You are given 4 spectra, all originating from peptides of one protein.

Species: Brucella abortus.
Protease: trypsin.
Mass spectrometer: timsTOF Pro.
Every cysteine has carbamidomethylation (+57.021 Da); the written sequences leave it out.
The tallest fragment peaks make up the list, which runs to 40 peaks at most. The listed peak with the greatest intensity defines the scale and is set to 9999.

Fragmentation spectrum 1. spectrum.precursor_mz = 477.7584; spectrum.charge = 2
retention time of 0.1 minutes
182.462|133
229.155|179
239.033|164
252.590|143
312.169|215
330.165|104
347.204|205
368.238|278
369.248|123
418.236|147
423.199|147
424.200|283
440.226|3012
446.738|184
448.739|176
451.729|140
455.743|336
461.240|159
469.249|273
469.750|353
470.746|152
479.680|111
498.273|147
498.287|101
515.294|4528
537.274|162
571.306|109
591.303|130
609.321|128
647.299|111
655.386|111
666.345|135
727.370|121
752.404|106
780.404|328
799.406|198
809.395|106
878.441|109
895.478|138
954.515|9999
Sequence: RAPDPATAR
Match probability: 99%
Fragment ions: 347.20 is y3, 418.24 is y4, 423.20 is b4-17, 440.23 is b4, 469.25 is p-17(2+), 498.27 is y5-17, 515.29 is y5, 537.27 is b5, 727.37 is y7, 752.40 is a8, 780.40 is b8, 954.52 is p

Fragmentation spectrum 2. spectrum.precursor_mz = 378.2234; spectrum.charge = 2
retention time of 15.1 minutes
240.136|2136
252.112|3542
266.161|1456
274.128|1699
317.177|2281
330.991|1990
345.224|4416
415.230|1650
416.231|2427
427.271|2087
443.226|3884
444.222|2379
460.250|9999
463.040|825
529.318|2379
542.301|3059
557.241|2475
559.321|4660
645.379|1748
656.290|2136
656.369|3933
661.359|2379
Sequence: VPVDGIR
Match probability: 99%
Fragment ions: 345.22 is y3, 443.23 is y4-17, 460.25 is y4, 542.30 is y5-17, 559.32 is y5, 656.37 is y6

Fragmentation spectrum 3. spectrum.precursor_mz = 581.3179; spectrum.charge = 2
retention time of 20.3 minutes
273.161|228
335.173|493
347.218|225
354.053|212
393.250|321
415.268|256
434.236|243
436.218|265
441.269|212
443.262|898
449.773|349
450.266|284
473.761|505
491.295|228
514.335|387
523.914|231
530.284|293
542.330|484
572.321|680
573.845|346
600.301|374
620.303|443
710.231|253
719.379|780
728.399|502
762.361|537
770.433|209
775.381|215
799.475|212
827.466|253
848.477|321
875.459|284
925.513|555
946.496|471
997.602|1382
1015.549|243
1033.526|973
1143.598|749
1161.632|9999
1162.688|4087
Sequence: KSAGVVGEVMGK
Match probability: 99%
Fragment ions: 335.17 is y3, 415.27 is a5, 434.24 is y4, 443.26 is b5, 473.76 is y10(2+), 514.34 is a6, 542.33 is b6, 572.32 is p-18(2+), 620.30 is y6, 719.38 is y7, 728.40 is b8, 827.47 is b9, 875.46 is y9, 946.50 is y10, 1033.53 is y11, 1161.63 is p

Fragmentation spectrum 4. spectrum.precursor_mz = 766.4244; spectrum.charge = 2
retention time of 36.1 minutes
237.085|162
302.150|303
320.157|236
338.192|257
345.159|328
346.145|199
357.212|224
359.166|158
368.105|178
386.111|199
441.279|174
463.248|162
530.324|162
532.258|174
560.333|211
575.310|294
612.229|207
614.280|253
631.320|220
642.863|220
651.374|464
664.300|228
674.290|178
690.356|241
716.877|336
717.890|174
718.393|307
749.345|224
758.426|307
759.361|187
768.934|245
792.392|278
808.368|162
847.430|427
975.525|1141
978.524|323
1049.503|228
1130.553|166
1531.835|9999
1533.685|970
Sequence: VMNIVKEEMIAVR
Match probability: 99%
Fragment ions: 345.16 is b3, 441.28 is y4-17, 463.25 is b8-18(2+), 642.86 is y11-17(2+), 651.37 is y11(2+), 716.88 is y12(2+), 718.39 is y6, 847.43 is y7, 975.53 is y8, 1531.84 is p

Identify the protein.
DNA gyrase subunit A (gyrA, Q57D40).

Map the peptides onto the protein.
KSAGVVGEVMGK (69-80), RAPDPATAR (402-410), VMNIVKEEMIAVR (493-505), VPVDGIR (863-869).

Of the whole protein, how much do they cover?
Out of 922 residues, 41; that is 4%.